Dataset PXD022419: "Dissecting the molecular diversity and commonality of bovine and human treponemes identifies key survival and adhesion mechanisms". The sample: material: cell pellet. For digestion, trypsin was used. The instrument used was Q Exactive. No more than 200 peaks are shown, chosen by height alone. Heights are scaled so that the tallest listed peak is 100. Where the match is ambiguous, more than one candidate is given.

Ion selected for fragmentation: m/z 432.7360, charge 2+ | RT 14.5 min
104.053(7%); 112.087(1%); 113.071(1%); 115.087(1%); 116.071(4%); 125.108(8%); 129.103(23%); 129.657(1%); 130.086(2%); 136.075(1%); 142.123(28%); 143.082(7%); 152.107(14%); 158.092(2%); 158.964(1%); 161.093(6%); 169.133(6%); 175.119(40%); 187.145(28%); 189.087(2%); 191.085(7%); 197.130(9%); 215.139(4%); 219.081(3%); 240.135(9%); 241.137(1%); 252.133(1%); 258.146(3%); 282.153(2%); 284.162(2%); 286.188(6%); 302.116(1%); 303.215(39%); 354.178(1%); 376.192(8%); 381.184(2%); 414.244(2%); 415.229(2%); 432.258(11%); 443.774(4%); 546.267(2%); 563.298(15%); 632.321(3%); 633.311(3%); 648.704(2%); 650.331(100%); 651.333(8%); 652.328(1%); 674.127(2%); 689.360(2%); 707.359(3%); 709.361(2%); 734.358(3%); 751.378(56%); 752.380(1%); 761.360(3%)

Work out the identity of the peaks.
y(1) +R	175.119
y(2) +K	303.215
y(4) +ME	563.298
y(4)++	282.153
y(5) +S	650.331
y(6) +T	751.378
y(6)++	376.192
b(2) +LT	215.139
y(1)-NH3	158.092
y(2)-NH3	286.188
y(3)-H2O	414.244
y(3)-NH3	415.229
y(4)-NH3	546.267
y(5)-H2O	632.321
y(6)-NH3	734.358
b(2)-H2O	197.130
b(3)-H2O	284.162
a(2)	187.145
internal TS-CO	161.093
internal TS	189.087
internal SM-CO	191.085
internal SM	219.081
internal EK-H2O	240.135
internal EK	258.146
M immonium	104.053
R-NH3 immonium	112.087
internal EK-H2O iso1	241.137
y(5) iso1	651.333
y(6) iso1	752.380

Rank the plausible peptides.
* LTSMEKR - 99%